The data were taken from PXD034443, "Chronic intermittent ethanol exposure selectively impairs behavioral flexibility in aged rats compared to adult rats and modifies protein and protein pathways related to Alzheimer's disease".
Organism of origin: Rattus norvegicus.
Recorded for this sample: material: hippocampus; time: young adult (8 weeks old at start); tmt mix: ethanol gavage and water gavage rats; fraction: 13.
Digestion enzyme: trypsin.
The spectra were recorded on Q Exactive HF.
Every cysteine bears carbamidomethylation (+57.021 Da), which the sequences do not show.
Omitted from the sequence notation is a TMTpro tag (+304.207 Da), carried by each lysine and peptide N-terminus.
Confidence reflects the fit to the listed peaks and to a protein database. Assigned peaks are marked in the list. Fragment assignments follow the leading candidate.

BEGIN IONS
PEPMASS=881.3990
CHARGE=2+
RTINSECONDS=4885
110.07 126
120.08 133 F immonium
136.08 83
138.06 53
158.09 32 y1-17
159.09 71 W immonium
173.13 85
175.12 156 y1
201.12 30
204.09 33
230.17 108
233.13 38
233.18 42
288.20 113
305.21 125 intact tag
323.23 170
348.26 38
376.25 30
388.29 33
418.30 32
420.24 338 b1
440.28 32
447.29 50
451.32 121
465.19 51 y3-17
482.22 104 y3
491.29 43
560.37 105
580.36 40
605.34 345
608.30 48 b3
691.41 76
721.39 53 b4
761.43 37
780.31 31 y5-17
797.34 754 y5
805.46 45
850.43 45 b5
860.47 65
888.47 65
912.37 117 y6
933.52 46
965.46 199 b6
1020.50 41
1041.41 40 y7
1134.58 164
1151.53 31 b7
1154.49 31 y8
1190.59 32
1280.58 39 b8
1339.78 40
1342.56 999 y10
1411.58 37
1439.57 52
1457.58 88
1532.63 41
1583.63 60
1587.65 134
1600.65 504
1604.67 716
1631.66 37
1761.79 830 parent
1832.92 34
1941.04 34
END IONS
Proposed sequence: N(deam)GMIEDWECFR - 0.99
PTMs: deamidation on N1 | Matched intensity: 51% | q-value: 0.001 | Source protein: Actin-like protein 6B (Actl6b, P86173) | Neutral mass: 1760.783 Da | Order not shown by the fragments: G2-M3, C9-F10